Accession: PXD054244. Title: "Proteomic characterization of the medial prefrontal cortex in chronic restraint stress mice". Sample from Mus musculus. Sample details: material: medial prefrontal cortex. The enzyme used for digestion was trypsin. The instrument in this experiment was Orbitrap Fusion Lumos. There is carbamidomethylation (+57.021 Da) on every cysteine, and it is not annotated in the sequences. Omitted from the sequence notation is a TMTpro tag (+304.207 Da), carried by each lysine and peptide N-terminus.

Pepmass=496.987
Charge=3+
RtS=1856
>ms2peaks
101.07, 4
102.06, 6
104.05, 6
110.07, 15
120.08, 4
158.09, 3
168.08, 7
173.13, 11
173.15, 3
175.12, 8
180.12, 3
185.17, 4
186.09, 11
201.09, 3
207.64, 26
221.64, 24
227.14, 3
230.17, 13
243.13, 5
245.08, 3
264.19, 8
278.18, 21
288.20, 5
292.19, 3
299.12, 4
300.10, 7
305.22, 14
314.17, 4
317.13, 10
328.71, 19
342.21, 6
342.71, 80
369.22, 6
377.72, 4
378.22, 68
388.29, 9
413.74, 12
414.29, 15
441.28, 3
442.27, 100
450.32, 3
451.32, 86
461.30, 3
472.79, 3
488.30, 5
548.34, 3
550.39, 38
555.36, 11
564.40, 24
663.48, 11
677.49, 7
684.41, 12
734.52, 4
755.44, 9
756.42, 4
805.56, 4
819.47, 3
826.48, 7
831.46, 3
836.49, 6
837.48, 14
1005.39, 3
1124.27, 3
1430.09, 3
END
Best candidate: HLEAALVK
Certainty: firm, 99%
Modifications: only the fixed ones; Elemental formula: C56[13C]14H119N13[15N]4O17; Calculated mass: 1487.9321 Da; Matched intensity: 67%; Backbone bonds with an ion: 7 of 7; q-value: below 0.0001; Order not shown by the fragments: none
Peak identities:
  102.06 immonium E
  110.07 immonium H
  201.09 internal-EA
  221.64 b1^2+
  243.13 internal-LE
  278.18 b2^2+
  305.22 tag ion
  314.17 internal-LEA
  342.71 b3^2+
  369.22 b4-H2O^2+
  378.22 b4^2+
  413.74 b5^2+
  414.29 a1
  442.27 b1
  451.32 y1
  550.39 y2
  555.36 b2
  663.48 y3
  684.41 b3
  734.52 y4
  755.44 b4
  805.56 y5
  826.48 b5